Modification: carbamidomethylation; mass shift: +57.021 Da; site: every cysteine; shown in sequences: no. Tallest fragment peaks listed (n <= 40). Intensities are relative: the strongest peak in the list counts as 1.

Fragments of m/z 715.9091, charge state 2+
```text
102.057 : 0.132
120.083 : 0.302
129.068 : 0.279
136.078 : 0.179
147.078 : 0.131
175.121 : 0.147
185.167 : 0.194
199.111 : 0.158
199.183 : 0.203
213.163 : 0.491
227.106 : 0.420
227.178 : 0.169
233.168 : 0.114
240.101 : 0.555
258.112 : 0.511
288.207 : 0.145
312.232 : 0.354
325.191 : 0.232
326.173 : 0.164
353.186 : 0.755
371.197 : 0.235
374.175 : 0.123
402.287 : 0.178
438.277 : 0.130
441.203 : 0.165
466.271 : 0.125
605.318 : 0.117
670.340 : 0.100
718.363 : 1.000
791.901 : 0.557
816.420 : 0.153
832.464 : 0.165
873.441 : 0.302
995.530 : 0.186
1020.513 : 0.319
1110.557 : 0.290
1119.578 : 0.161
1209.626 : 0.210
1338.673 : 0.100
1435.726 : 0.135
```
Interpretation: VLVVFGPEGGLSEK
Assignment confidence: highly likely, 90%
Chemical formula: C66H107N15O20; Protein: Ribosomal RNA small subunit methyltransferase E (RAK27_05045, A0AAW9JQZ2); Organism: Carnobacterium maltaromaticum; Precursor neutral mass: 1429.804 Da; Order not shown by the fragments: V1-L2, P7-K14
Peak labels:
immonium E	102.057
immonium F	120.083
a_2	185.167
b_2	213.163
b_3	312.232
y_8	816.420
y_9	873.441
y_10	1020.513
y_11	1119.578

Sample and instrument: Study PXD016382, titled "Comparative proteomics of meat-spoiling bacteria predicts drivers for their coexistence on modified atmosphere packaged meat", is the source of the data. Recorded for this sample: material: bacterial cells; medium: meat simulation medium; time: exponential growth phase. The proteins were cleaved with trypsin. Mass spectrometer: Q Exactive HF-X. Fragmentation method: HCD.